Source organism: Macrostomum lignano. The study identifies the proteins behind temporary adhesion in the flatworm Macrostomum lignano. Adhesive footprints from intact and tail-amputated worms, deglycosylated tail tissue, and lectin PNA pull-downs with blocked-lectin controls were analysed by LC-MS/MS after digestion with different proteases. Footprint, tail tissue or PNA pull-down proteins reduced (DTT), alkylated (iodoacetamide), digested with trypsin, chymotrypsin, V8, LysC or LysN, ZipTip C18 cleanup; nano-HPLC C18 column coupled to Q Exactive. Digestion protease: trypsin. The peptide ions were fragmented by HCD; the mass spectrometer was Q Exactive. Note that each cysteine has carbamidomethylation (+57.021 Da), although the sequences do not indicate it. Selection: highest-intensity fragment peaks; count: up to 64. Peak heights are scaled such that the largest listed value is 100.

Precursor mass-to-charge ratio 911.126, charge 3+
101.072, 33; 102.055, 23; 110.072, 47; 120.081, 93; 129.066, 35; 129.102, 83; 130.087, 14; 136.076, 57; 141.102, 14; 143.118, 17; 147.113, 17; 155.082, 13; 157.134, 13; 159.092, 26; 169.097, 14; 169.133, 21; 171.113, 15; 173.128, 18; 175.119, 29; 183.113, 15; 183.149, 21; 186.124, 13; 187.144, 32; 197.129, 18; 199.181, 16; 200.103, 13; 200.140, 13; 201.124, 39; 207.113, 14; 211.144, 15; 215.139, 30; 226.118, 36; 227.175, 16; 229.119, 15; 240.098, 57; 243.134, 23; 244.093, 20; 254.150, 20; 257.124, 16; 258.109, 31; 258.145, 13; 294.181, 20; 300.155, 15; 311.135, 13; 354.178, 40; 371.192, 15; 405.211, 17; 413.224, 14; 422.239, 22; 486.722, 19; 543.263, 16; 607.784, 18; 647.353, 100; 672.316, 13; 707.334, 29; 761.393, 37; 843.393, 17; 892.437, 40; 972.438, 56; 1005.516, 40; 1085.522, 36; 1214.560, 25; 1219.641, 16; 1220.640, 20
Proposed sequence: RAGQLSDDEIEQAVTIIMNPQQFK
ID confidence: very high
Alternatives: none
Modifications: none
Chemical formula: C117H191N33O40S
Monoisotopic mass: 2730.3647 Da
Share of listed intensity explained: 52%
Bond coverage: 14 of 23
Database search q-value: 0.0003
Precursor neutral mass: 2730.356 Da
Assignments: 101.072 immonium Q | 102.055 immonium E | 120.081 immonium F | 129.102 y1-H2O | 130.087 y1-NH3 | 147.113 y1 | 207.113 b4(2+) | 257.124 int(AGQ) | 294.181 y2 | 354.178 int(PQQ) | 371.192 int(IEQ) | 405.211 y3-NH3 | 413.224 b4 | 422.239 y3 | 486.722 b9(2+) | 543.263 b10(2+) | 607.784 b11(2+) | 647.353 y5 | 707.334 b13(2+) | 761.393 y6 | 843.393 b8 | 892.437 y7 | 972.438 b9 | 1005.516 y8 | 1085.522 b10 | 1214.560 b11 | 1219.641 y10 | 1220.640 y10 isotope